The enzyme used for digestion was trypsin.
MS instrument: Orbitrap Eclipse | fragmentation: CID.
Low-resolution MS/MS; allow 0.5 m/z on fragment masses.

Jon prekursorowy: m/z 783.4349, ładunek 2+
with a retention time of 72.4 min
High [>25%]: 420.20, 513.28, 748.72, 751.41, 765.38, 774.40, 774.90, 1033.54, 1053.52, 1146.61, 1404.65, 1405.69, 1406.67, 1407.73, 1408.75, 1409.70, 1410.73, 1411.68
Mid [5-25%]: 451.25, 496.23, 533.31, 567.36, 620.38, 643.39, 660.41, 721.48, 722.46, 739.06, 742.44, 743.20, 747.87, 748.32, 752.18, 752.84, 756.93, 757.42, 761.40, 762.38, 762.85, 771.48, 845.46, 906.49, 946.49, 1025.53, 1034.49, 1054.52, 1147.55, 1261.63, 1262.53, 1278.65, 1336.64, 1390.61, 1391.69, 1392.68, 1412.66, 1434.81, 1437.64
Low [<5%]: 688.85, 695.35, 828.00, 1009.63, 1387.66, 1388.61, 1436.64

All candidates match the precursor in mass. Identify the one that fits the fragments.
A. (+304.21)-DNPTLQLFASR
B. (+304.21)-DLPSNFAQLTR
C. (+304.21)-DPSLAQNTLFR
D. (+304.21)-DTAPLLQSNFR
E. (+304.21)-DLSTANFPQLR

Choose E, (+304.21)-DLSTANFPQLR.

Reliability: very high
Identified fragments: 420.20 [b1] | 496.23 [y4-NH3] | 513.28 [y4] | 533.31 [b2] | 620.38 [b3] | 643.39 [y5-NH3] | 660.41 [y5] | 721.48 [b4] | 722.46 [b4+i] | 757.42 [y6-NH3] | 845.46 [y7] | 906.49 [b6] | 946.49 [y8] | 1025.53 [a7] | 1033.54 [y9] | 1034.49 [y9+i] | 1053.52 [b7] | 1054.52 [b7+i] | 1146.61 [y10] | 1147.55 [y10+i] | 1261.63 [b9-NH3] | 1262.53 [b9-NH3+i] | 1278.65 [b9] | 1391.69 [b10] | 1392.68 [b10+i]